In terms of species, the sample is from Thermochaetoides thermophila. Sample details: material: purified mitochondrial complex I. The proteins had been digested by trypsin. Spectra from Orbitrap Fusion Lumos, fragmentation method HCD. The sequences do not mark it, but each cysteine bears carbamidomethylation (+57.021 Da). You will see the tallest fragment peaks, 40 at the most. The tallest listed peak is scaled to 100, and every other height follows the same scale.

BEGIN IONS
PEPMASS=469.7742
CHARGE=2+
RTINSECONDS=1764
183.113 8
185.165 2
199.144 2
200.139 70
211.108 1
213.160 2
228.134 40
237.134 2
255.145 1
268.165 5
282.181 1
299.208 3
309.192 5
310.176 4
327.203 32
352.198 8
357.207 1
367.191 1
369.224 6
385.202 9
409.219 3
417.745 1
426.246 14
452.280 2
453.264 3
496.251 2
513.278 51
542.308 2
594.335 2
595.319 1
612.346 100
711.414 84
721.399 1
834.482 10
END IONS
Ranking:
#1 NLVVSGPPR (99%)
Modified residues: none
Chemical formula: C41H71N13O12
Error: -0.7 ppm
Intensity explained: 90%
Bond coverage: 5 of 8
Species: Chaetomium thermophilum
Precursor neutral mass: 937.534 Da
Stretches of unproven order: N1-L2, P7-R9
Labelled peaks: 369.22 y(3) +PPR | 426.25 y(4) +G | 513.28 y(5) +S | 612.35 y(6) +V | 711.41 y(7) +V | 228.13 b(2) +NL | 327.20 b(3) +V | 255.15 y(2)-NH3 | 352.20 y(3)-NH3 | 409.22 y(4)-NH3 | 496.25 y(5)-NH3 | 594.34 y(6)-H2O | 595.32 y(6)-NH3 | 211.11 b(2)-NH3 | 309.19 b(3)-H2O | 310.18 b(3)-NH3 | 200.14 a(2) | 299.21 a(3) | 185.17 internal-LV-CO | 199.14 internal-VV | 213.16 internal-LV